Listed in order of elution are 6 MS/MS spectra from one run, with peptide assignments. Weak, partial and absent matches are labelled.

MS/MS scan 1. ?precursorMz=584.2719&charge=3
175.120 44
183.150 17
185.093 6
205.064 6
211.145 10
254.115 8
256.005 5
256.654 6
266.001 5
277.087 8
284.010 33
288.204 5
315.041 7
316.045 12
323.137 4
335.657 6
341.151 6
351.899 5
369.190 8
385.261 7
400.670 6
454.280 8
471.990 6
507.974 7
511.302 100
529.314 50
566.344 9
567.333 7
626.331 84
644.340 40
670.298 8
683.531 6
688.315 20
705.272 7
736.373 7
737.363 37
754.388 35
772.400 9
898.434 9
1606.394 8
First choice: LPSSSSEM(ox)GSQDGSPLR
Chance of being right: 99%
PTMs: oxidation on M8
Chemical formula: C69H115N21O30S
Protein: Glutathione hydrolase 7 (GGT7, Q9UJ14)
Species: Homo sapiens
Observed mass: 1749.794 Da
Stretches of unproven order: L1-P2, S3-E7, M8-S10, G13-S14
Labelled peaks: 511.302 (y5-18), 626.331 (y6-18), 529.314 (y5), 175.120 (y1), 644.340 (y6), 754.388 (y7-18), 688.315 (b7), 183.150 (a2), 211.145 (b2), 898.434 (y9-18), 772.400 (y7), 670.298 (b7-18), 277.087 (internal EM(ox)), 454.280 (y4-18), 385.261 (y3), 185.093 (internal PS), 205.064 (internal M(ox)G), 288.204 (y2)

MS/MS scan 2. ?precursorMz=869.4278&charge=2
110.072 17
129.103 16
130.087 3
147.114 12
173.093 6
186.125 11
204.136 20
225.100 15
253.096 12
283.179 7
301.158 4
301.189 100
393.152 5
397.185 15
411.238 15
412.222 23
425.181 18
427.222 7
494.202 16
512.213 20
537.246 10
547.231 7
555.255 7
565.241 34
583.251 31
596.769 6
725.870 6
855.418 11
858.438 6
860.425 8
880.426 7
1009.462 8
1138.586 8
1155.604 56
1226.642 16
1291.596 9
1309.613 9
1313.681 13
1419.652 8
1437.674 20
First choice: TAN(deam)HSAPSLENSVQPGK
Chance of being right: 99%
PTMs: deamidation on N3
Chemical formula: C72H116N22O28
Protein: Glutathione hydrolase 7 (GGT7, Q9UJ14)
Species: Homo sapiens
Observed mass: 1736.841 Da
Stretches of unproven order: T1-A2, P7-L9, N11-V13
Labelled peaks: 301.189 (y3), 1155.604 (y11), 565.241 (b6-18), 583.251 (b6), 412.222 (y4-17), 204.136 (y2), 1437.674 (b14), 512.213 (b5), 425.181 (b4), 110.072 (imm H), 129.103 (y1-18), 1226.642 (y12), 494.202 (b5-18), 225.100 (internal HS), 411.238 (y4-18), 397.185 (a4), 1313.681 (y13), 147.114 (y1), 253.096 (internal N(deam)H), 186.125 (y2-18), 1291.596 (b13-18), 1309.613 (b13), 1138.586 (y11-17), 860.425 (prec-18(2+)), 1009.462 (b10), 1419.652 (b14-18), 880.426 (b9), 283.179 (y3-18), 427.222 (internal PSLE), 555.255 (a6), 173.093 (b2), 596.769 (b12-18(2+)), 858.438 (y8), 725.870 (y14(2+)), 130.087 (y1-17)

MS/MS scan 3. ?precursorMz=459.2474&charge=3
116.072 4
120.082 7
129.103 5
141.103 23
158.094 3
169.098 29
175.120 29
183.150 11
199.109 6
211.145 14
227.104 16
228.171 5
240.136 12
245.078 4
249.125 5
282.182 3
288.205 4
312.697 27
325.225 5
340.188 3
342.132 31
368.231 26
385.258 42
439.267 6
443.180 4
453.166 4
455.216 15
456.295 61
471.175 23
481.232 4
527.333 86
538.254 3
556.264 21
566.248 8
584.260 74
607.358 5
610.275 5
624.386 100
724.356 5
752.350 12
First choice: LPEDEPAPAAPLR
Chance of being right: 98%
PTMs: none
Chemical formula: C61H98N16O20
Protein: Glutathione hydrolase 7 (GGT7, Q9UJ14)
Species: Homo sapiens
Observed mass: 1374.720 Da
Stretches of unproven order: L1-P2, P6-A7
Labelled peaks: 624.386 (y6), 527.333 (y5), 584.260 (b5), 456.295 (y4), 385.258 (y3), 342.132 (internal PED), 175.120 (y1), 169.098 (internal PA), 312.697 (y6(2+)), 368.231 (y3-17), 471.175 (internal PEDE), 141.103 (internal PA-28), 556.264 (a5), 227.104 (internal PE), 455.216 (b4), 211.145 (b2), 752.350 (b7), 240.136 (internal APA), 183.150 (a2), 566.248 (b5-18), 439.267 (y4-17), 199.109 (internal PE-28), 724.356 (a7), 607.358 (y6-17), 288.205 (y2), 245.078 (internal ED), 158.094 (y1-17), 282.182 (internal APL), 340.188 (b3)

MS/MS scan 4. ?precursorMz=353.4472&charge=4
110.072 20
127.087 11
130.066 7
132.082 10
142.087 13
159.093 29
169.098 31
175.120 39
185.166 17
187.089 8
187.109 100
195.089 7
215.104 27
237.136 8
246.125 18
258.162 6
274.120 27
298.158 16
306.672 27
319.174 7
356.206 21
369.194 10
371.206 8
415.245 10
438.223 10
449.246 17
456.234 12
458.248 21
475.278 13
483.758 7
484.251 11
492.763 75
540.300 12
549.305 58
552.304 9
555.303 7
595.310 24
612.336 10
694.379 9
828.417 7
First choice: VDVLSWVHGSRR
Chance of being right: 99%
PTMs: none
Chemical formula: C62H99N21O17
Protein: Glutathione hydrolase 7 (GGT7, Q9UJ14)
Species: Homo sapiens
Observed mass: 1409.760 Da
Stretches of unproven order: V1-D2, G9-R11
Labelled peaks: 187.109 (a2), 492.763 (y8(2+)), 549.305 (y9(2+)), 175.120 (y1), 159.093 (imm W), 306.672 (y5(2+)), 215.104 (b2), 274.120 (internal SW), 595.310 (y5-17), 458.248 (y4-17), 356.206 (y6(2+)), 110.072 (imm H), 246.125 (internal SW-28), 449.246 (y7(2+)), 298.158 (y5-17(2+)), 475.278 (y4), 540.300 (y9-18(2+)), 484.251 (y8-17(2+)), 612.336 (y5), 438.223 (internal HGSR), 694.379 (y6-17), 237.136 (internal VH), 483.758 (y8-18(2+)), 195.089 (internal HG)

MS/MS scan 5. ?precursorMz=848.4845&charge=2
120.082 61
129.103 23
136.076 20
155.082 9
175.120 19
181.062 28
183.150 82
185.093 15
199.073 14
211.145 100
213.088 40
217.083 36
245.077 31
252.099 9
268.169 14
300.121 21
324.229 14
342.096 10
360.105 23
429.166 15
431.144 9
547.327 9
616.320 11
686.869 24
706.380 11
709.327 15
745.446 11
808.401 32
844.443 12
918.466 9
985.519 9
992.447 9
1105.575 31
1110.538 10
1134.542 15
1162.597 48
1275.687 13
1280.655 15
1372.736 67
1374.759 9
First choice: PLIPLGPTVVQTSMSR
Chance of being right: 99%
PTMs: none
Chemical formula: C75H130N20O22S
Protein: Protein ABHD14A (ABHD14A, Q9BUJ0)
Species: Homo sapiens
Observed mass: 1694.954 Da
Stretches of unproven order: P1-L2, P7-V9, Q11-S15
Labelled peaks: 211.145 (b2), 183.150 (a2), 1372.736 (y13), 1162.597 (y11), 808.401 (y7), 1105.575 (y10), 686.869 (y13(2+)), 175.120 (y1), 709.327 (y6), 268.169 (internal PLG), 324.229 (b3), 1275.687 (y12), 155.082 (internal GP)

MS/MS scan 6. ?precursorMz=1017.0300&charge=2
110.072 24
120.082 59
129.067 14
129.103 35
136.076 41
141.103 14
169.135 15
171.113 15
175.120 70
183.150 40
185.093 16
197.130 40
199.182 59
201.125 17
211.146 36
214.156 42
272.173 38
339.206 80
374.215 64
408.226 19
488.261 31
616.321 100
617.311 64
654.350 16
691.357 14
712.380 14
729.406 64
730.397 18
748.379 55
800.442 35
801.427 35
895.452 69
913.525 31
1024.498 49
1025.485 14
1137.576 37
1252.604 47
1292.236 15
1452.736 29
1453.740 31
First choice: QIPLQSLDLEFGSGFQPR selected as M+1
Chance of being right: 65%
Could also be: QIPLQ(deam)SLDLEFGSGFQPR 15%; Q(deam)IPLQSLDLEFGSGFQPR 5%
Protein: ER membrane protein complex subunit 1 (EMC1, Q8N766)
Species: Homo sapiens
Observed mass: 2032.045 Da (M+1 peak)
Labelled peaks (first sequence): 339.206 (b3), 175.120 (y1), 895.452 (y8), 120.082 (imm F), 748.379 (y7), 1024.498 (y9), 1252.604 (y11), 214.156 (a2), 272.173 (y2), 1137.576 (y10), 654.350 (internal PLQSLD), 691.357 (y6)

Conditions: The biological material was derived from Homo sapiens. The protein sample was treated with trypsin for digestion. These are HCD spectra.